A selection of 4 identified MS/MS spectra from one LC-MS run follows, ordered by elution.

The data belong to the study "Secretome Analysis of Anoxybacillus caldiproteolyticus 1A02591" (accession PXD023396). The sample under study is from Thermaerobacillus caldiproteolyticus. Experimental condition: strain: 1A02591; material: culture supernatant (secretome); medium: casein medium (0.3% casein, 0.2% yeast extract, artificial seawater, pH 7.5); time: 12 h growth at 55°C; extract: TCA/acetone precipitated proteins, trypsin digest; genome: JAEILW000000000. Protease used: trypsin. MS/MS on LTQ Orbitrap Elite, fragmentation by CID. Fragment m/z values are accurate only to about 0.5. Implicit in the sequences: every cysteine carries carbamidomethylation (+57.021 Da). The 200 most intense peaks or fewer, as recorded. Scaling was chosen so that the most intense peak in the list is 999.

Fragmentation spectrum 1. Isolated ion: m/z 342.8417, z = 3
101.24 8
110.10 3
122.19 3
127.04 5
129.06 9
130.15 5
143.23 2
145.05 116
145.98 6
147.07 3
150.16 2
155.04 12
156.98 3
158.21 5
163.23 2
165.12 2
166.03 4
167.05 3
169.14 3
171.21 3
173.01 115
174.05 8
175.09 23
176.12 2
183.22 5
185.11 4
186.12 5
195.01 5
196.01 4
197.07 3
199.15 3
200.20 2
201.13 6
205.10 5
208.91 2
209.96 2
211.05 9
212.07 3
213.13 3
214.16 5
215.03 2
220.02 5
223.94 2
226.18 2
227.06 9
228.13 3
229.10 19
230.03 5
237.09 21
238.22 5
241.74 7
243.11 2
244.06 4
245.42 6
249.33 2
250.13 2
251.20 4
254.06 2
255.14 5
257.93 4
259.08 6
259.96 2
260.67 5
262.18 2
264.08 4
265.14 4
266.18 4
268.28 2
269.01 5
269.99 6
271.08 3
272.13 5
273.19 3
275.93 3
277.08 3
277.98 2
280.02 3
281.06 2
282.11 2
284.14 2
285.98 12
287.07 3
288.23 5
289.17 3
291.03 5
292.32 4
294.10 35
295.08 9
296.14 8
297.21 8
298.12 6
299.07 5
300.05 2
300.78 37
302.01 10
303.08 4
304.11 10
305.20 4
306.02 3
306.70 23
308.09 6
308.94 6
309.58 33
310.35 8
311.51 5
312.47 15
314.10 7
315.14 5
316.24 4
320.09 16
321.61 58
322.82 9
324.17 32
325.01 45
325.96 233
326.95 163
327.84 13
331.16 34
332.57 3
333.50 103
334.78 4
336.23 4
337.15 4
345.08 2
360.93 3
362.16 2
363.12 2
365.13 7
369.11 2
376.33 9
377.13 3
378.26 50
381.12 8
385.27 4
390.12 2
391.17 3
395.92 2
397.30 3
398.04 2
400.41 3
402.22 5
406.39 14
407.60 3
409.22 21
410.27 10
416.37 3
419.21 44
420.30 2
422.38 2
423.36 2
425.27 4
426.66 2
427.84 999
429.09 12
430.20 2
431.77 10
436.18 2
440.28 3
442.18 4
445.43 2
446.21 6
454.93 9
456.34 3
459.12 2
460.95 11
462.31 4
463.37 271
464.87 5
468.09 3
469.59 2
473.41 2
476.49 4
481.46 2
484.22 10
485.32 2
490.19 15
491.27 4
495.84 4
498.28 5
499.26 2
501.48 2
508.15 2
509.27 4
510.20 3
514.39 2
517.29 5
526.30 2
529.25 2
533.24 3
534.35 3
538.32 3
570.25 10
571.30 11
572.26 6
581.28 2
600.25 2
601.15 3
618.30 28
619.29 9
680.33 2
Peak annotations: 175.09 y1 +R | 618.30 y4 +QWE | 309.58 y4++ | 378.26 y5++ +H | 427.84 y6++ +V | 463.37 y7++ +A | 173.01 b2 +TA | 409.22 b4 +VH | 300.78 y4-H2O++ | 145.05 a2 | 619.29 y4 iso1
Rank 1: TAVHQWER (99%)
Theoretical neutral mass: 1025.5043 Da
Order not shown by the fragments: Q5-E7

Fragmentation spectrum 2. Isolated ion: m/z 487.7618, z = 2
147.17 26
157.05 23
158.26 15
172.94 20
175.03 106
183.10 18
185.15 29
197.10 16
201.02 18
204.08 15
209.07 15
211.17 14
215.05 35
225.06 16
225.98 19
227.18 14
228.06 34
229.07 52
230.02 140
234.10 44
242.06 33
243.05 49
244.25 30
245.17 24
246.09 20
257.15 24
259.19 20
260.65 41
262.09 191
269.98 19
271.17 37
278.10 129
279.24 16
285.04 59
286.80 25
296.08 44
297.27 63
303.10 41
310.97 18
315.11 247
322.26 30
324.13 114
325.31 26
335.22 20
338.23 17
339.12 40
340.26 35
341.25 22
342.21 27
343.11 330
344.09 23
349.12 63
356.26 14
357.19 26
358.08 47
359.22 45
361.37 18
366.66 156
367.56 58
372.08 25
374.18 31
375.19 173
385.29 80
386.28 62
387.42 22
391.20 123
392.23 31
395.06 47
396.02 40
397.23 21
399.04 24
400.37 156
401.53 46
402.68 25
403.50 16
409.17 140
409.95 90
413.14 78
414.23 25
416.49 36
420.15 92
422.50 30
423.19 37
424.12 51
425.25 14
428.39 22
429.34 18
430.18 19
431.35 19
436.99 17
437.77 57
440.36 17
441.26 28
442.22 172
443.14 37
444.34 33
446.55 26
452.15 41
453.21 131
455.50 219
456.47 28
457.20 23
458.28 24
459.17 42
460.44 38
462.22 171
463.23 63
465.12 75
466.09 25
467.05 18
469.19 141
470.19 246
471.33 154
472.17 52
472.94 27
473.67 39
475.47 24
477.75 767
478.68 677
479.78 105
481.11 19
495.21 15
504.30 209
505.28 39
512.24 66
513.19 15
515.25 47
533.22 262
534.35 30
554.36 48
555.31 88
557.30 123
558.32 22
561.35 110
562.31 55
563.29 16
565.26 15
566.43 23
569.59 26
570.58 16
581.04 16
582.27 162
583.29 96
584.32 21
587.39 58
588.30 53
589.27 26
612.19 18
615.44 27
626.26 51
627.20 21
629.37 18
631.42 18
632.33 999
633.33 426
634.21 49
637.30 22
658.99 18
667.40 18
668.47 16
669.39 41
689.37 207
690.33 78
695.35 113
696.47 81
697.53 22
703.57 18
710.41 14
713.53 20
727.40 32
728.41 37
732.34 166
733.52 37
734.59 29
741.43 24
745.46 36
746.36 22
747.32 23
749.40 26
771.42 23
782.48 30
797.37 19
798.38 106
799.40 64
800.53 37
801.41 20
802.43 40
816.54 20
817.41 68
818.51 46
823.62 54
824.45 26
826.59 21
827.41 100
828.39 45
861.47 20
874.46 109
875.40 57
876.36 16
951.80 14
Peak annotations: 234.10 y2 +SK | 349.12 y3 +D | 420.15 y4 +A | 533.22 y5 +I | 632.33 y6 +V | 802.43 y8 +GI | 172.94 b2 +DG | 230.02 b3 +G | 343.11 b4 +I | 442.22 b5 +V | 555.31 b6 +I | 626.26 b7 +A | 741.43 b8 +D | 515.25 y5-H2O | 727.40 y7-H2O | 315.11 a4 | 443.14 b5 iso1 | 534.35 y5 iso1 | 627.20 b7 iso1 | 633.33 y6 iso1
Rank 1: DGGIVIADSK (99%)
Theoretical neutral mass: 973.5080 Da
Order not shown by the fragments: D1-G2, S9-K10

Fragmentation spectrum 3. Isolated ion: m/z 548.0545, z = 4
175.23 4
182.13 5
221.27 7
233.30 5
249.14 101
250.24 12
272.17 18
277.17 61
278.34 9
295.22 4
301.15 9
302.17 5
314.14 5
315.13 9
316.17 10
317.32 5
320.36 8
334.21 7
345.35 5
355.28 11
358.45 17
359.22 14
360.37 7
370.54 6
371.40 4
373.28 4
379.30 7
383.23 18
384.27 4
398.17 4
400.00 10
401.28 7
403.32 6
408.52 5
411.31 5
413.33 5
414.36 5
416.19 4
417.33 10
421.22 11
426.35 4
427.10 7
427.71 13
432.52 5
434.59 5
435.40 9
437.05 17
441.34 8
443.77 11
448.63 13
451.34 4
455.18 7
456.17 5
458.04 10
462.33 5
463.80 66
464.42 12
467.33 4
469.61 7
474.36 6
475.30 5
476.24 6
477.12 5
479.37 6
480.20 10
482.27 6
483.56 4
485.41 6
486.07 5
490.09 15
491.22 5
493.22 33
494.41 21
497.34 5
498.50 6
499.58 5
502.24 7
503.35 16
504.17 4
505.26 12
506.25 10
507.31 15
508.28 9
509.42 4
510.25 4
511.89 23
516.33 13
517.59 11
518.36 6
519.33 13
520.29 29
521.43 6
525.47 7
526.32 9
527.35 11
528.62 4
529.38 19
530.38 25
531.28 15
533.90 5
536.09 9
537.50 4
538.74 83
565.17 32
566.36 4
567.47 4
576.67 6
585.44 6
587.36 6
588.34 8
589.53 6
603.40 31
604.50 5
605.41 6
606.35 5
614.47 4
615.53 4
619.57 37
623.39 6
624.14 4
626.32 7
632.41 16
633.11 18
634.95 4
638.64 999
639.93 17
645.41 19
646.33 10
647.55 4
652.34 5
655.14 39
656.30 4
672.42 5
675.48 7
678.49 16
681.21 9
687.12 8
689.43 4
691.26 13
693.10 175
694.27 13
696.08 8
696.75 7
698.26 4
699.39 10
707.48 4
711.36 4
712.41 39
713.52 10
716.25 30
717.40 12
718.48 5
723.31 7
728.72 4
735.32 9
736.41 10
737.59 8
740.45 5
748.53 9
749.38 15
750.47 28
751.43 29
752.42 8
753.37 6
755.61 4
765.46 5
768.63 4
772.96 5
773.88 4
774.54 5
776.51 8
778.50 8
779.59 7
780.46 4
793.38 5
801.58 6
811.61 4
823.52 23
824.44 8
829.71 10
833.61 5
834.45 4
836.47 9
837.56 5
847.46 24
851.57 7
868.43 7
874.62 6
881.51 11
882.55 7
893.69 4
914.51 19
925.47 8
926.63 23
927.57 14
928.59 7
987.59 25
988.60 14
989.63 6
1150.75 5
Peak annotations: 716.25 y7 | 926.63 y9 +PI | 463.80 y9++ | 520.29 y10++ +L | 655.14 y13++ +PAT | 847.46 y16++ +DRL | 565.17 y16+++ | 619.57 y17+++ +Y | 638.64 y18+++ +G | 693.10 y19+++ +Y | 277.17 b2 +LY | 750.47 b6-H2O | 751.43 b6-NH3 | 249.14 a2 | 717.40 y7 iso1 | 752.42 b6-NH3 iso1 | 927.57 y9 iso1
Rank 1: LYGYDRLPATLPIAESKPGK (99%)
Theoretical neutral mass: 2188.1892 Da
Order not shown by the fragments: D5-L7, P8-T10, P12-I13, A14-K20

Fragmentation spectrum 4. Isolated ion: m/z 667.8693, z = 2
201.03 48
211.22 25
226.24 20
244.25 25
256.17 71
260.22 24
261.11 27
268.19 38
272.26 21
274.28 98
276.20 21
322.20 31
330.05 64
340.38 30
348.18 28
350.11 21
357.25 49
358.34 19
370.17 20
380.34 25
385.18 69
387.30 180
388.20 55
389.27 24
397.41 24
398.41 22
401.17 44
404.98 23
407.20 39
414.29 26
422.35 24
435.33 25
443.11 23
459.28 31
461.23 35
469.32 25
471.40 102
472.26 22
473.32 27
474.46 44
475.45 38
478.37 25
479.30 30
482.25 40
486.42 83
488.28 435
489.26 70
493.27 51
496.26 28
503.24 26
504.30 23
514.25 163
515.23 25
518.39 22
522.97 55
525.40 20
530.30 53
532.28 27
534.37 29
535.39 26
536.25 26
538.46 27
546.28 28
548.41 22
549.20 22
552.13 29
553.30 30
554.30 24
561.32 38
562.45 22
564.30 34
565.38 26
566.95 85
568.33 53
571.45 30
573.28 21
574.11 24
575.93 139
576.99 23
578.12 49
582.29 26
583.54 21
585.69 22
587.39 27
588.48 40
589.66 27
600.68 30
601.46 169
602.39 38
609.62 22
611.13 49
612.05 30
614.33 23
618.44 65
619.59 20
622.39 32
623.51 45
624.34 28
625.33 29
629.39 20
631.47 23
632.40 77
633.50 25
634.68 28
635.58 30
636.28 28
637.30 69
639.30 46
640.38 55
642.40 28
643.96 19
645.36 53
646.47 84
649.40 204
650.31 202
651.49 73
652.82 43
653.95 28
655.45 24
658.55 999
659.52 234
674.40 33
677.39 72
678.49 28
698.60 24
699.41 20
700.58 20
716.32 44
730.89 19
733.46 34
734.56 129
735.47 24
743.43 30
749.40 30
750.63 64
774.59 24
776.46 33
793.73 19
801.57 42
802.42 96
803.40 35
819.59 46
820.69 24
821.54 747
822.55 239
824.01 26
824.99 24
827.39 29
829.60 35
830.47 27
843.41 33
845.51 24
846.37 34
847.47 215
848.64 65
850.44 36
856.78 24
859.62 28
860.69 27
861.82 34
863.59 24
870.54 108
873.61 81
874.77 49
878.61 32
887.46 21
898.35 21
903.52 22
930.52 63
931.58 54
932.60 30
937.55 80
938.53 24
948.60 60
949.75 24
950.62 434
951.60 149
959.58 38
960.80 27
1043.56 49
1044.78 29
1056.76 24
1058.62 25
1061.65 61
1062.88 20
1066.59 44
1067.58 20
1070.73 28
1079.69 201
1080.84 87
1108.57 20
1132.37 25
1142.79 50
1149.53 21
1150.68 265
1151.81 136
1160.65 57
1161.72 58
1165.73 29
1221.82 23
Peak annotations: 274.28 y2 +VR | 387.30 y3 +I | 488.28 y4 +T | 601.46 y5 +L | 658.55 y6 +G | 821.54 y7 +Y | 950.62 y8 +E | 1079.69 y9 +E | 1150.68 y10 +A | 575.93 y10++ | 514.25 b5 | 677.39 b6 +Y | 847.47 b8 +GL | 948.60 b9 +T | 1160.65 b11 +IV | 471.40 y4-NH3 | 566.95 y10-H2O++ | 496.26 b5-H2O | 930.52 b9-H2O | 1043.56 b10-H2O | 357.25 a4 | 486.42 a5 | 649.40 a6 | 388.20 y3 iso1 | 472.26 y4-NH3 iso1 | 489.26 y4 iso1 | 515.23 b5 iso1 | 602.39 y5 iso1 | 659.52 y6 iso1 | 678.49 b6 iso1 | 822.55 y7 iso1 | 848.64 b8 iso1 | 949.75 b9 iso1 | 951.60 y8 iso1 | 1080.84 y9 iso1 | 1151.81 y10 iso1
Rank 1: LAAEEYGLTIVR (99%)
Theoretical neutral mass: 1333.7242 Da
Order not shown by the fragments: L1-A2